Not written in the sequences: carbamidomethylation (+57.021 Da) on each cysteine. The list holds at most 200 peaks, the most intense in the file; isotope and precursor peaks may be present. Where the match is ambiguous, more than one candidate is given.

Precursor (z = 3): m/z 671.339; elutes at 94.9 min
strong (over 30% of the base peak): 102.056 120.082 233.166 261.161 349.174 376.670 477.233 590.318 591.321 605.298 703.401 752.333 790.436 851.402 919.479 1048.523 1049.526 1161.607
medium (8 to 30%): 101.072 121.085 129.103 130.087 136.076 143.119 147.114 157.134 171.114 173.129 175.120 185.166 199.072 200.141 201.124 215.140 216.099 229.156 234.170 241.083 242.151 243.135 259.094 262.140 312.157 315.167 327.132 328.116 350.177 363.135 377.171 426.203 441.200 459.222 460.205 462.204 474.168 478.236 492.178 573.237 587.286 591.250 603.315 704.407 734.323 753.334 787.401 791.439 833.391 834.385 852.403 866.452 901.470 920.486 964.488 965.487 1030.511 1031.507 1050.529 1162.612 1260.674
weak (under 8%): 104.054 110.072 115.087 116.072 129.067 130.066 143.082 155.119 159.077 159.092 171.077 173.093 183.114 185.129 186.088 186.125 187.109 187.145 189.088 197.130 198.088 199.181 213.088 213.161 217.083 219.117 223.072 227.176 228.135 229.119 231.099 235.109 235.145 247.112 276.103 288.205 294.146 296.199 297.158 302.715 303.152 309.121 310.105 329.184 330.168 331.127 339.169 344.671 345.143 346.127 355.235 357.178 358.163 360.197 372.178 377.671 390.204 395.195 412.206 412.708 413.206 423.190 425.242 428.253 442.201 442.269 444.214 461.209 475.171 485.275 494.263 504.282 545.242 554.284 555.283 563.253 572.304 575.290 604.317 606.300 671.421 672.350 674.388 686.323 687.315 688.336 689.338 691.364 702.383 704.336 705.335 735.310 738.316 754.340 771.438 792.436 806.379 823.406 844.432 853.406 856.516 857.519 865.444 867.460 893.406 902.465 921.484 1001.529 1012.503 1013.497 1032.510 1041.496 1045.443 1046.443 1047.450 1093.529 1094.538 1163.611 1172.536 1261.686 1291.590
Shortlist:
1. FLESQM[Oxidation]VIEESILQSDK: 99%
Chemical formula: C87H142N20O32S
Explained intensity: 76%
Backbone bonds with an ion: 14 of 16
Species: Homo sapiens
Labelled peaks: 590.318 y5 | 1048.523 y9 | 120.082 Imm-F | 233.166 a2 | 790.436 y7 | 477.233 b4 | 1049.526 y9 13C | 919.479 y8 | 752.333 b6 | 349.174 y3 | 851.402 b7 | 261.161 b2 | 1161.607 y10 | 102.056 Imm-E | 703.401 y6 | 605.298 b5 | 591.321 y5 13C | 147.114 y1 | 243.135 int LE | 791.439 y7 13C | 460.205 y4-NH3 | 1162.612 y10 13C | 920.486 y8 13C | 852.403 b7 13C | 1030.511 y9-H2O | 129.103 y1-H2O | 753.334 b6 13C | 459.222 b4-H2O | 259.094 int EE | 173.129 int SI-CO | 201.124 int SI | 242.151 int LQ | 215.140 int LE-CO | 262.140 y2 | 1050.529 y9 13C2 | 1031.507 y9-H2O 13C | 833.391 b7-H2O | 964.488 b8 | 241.083 int EE-H2O | 462.204 int SQM[Oxidation]V | 101.072 Imm-Q | 587.286 b5-H2O | 130.087 y1-NH3 | 734.323 b6-H2O | 478.236 b4 13C | 363.135 int SQM[Oxidation] | 328.116 int EES-H2O | 234.170 a2 13C | 185.166 int VI-CO | 327.132 int ESQ-H2O | 216.099 int SQ | 312.157 int LES-H2O | 492.178 int ESQM[Oxidation] | 787.401 b7-CH4SO | 350.177 y3 13C | 901.470 y8-H2O | 704.407 y6 13C | 121.085 Imm-F 13C | 965.487 b8 13C | 1260.674 y11 | 199.072 int ES-H2O | 606.300 b5 13C | 823.406 a7 | 390.204 b3 | 1163.611 y10 13C2 | 219.117 int M[Oxidation]V-CO | 331.127 int QSD | 735.310 b6-NH3 | 572.304 y5-H2O | 247.112 int M[Oxidation]V | 217.083 int ES | 853.406 b7 13C2 | 346.127 int EES | 231.099 int EE-CO | 183.114 int SI-H2O | 1093.529 b9 | 198.088 int SQ-H2O | 104.054 Imm-M | 902.465 y8-H2O 13C | 921.484 y8 13C2 | 330.168 int LES | 688.336 b6-CH4SO | 213.161 int VI | 754.340 b6 13C2 | 199.181 int IL-CO | 792.436 y7 13C2 | 1291.590 b11-H2O | 227.176 int IL | 1032.510 y9-H2O 13C2 | 461.209 y4-NH3 13C | 1094.538 b9 13C | 345.143 int ESQ | 1261.686 y11 13C | 355.235 int ILQ | 189.088 int ES-CO | 444.214 int LQSD | 442.269 int SILQ | 329.184 int LQS | 276.103 int QM[Oxidation] | 360.197 int M[Oxidation]VI | 372.178 int IEE | 689.338 b6-CH4SO 13C

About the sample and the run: Sample organism: Homo sapiens. Sample conditions: material: saliva; clinical group: healthy; fraction: 5. Peptides were produced with trypsin as the protease. Which fragmentation method? HCD.